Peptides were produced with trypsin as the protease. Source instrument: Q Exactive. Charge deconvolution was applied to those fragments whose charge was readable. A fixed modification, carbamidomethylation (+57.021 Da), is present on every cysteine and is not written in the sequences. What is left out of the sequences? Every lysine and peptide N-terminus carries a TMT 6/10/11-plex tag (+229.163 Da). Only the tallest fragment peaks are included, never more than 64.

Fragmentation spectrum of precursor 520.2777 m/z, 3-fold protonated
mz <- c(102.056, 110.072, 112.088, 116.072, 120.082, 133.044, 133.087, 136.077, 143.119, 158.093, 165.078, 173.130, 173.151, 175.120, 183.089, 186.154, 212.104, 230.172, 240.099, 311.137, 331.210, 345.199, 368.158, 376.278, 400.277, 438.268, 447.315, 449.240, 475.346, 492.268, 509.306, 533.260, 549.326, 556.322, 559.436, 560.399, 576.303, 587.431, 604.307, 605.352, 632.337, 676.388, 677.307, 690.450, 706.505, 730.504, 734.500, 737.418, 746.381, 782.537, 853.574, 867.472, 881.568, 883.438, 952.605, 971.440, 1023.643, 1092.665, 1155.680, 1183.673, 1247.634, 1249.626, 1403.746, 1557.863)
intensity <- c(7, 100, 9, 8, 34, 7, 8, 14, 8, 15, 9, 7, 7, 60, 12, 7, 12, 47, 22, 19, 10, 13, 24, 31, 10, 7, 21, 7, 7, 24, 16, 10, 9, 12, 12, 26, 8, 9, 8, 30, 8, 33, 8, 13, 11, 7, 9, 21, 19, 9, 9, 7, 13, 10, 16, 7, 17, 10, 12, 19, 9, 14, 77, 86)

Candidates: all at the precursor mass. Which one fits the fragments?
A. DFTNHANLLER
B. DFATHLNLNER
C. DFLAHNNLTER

C, peptide DFLAHNNLTER.

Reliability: 99%
Peak identities: y1 (175.12); y5 (632.34); y6 (746.38); y7 (883.44); b1 (345.20); b2 (492.27); b3 (605.35); b4 (676.39); y1-NH3 (158.09); immonium E (102.06); immonium H (110.07); immonium R-NH3 (112.09); immonium F (120.08); intact tag (230.17)